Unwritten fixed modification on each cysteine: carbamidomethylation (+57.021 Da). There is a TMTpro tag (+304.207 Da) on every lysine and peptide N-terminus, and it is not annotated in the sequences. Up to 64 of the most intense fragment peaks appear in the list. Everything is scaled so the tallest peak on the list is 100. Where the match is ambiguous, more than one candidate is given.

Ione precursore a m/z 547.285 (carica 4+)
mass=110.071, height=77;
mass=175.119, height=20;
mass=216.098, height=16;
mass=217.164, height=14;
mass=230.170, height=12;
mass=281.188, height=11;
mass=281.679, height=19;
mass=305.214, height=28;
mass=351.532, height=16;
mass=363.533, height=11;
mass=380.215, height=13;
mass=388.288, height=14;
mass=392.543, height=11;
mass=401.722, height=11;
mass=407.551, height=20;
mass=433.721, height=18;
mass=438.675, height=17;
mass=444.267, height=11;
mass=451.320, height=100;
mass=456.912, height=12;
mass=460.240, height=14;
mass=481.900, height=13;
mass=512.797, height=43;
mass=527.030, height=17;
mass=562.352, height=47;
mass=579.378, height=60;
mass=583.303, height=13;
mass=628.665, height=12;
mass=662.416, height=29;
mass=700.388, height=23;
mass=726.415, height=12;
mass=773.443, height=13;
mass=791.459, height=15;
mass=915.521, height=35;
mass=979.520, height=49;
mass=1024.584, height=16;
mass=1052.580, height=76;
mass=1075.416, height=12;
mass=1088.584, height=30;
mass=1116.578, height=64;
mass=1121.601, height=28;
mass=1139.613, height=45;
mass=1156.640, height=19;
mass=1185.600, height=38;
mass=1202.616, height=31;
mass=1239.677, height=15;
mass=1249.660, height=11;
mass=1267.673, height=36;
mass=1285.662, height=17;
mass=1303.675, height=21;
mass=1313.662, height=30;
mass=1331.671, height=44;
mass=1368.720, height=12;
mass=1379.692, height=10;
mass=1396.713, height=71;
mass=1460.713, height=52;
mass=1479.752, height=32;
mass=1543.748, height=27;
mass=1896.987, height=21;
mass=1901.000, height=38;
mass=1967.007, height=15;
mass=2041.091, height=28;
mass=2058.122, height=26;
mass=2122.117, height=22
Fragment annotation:
451.32	y1
579.38	y2
726.42	y3
433.72	b4(2+)
979.52	b5
1116.58	b6
1331.67	b8
1460.71	b9
562.35	y2-NH3
281.68	y2-NH3(2+)
662.42	y3-CH4SO
791.46	y4-CH4SO
1303.68	y8-NH3
915.52	b5-CH4SO
1052.58	b6-CH4SO
1139.61	b7-CH4SO
1185.60	b7-H2O
1267.67	b8-CH4SO
1313.66	b8-H2O
1396.71	b9-CH4SO
1543.75	b10-CH4SO
1088.58	a6
110.07	H immonium
305.21	intact tag
ID: RM(ox)EELHSQEM(ox)QK (99%)
Calculated mass: 2185.1117 Da; Explained intensity: 59%; Cleavages seen: 7 of 11; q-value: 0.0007; Measured neutral mass: 2185.111 Da; Order not fixed by the main ion series: R1-E4, S7-Q8

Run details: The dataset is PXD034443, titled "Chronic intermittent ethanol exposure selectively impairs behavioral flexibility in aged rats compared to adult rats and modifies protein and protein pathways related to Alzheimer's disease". The sample analysed here came from Rattus norvegicus. Experimental condition: material: hippocampus; time: young adult (8 weeks old at start); tmt mix: ethanol gavage and water gavage rats; fraction: 21. Digested with trypsin. The mass spectrometer used for acquisition was Q Exactive HF.